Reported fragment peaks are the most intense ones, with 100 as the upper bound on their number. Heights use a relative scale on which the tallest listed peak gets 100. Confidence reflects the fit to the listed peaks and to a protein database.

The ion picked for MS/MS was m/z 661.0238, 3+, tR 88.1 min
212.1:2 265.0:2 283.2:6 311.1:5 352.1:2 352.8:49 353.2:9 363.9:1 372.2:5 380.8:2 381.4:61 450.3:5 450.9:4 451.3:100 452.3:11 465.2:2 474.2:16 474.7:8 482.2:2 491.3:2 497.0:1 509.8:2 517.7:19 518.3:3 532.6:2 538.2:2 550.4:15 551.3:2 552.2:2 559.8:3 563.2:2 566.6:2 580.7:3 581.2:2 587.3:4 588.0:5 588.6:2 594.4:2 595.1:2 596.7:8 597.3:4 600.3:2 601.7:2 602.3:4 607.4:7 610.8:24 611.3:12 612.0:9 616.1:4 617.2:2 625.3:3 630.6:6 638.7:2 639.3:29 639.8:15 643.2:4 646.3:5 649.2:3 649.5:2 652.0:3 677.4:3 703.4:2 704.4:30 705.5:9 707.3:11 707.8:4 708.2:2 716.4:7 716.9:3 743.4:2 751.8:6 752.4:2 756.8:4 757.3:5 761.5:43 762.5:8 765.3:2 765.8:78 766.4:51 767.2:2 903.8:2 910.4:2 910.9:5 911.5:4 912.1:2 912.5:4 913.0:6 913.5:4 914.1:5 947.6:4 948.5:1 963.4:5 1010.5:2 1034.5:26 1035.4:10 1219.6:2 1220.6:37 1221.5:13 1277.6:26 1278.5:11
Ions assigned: {"451.3": "y1 +K[+304.2071]", "550.4": "y2 +V", "607.4": "y3 +G", "704.4": "y4 +P", "352.8": "y4++", "761.5": "y5 +G", "381.4": "y5++", "947.6": "y6 +W", "474.2": "y6++", "509.8": "y7++ +A", "677.4": "b2 +[+304.2071]-WW", "963.4": "b5 +DGN", "1034.5": "b6 +A", "517.7": "b6++", "1220.6": "b7 +W", "610.8": "b7++", "1277.6": "b8 +G", "639.3": "b8++", "716.4": "b10++ +PG", "765.8": "b11++ +V", "707.3": "b10-H2O++", "452.3": "y1 13C", "551.3": "y2 13C", "705.5": "y4 13C", "762.5": "y5 13C", "948.5": "y6 13C", "1035.4": "b6 13C", "1221.5": "b7 13C", "1278.5": "b8 13C"}
Sequence: [+304.2071]-WWDGNAWGPGVK[+304.2071], probability 99%
Mods: a TMTpro tag on the N-terminus and a TMTpro tag on K12; Formula: C82[13C]14H135N19[15N]4O22; Bond coverage: 8 of 11; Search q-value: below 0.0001; Protein's organism: Streptomyces formicae; Measured neutral mass: 1980.050 Da

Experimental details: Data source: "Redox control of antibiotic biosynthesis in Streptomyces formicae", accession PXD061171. Sample organism: Streptomyces formicae. Sample details: material: whole-cell biomass; medium: SFM agar; time: 5 days growth. Enzymatic digestion was performed using trypsin. Run on Orbitrap Eclipse, fragmented with CID. Fragment masses are of low resolution, good to about 0.5 m/z.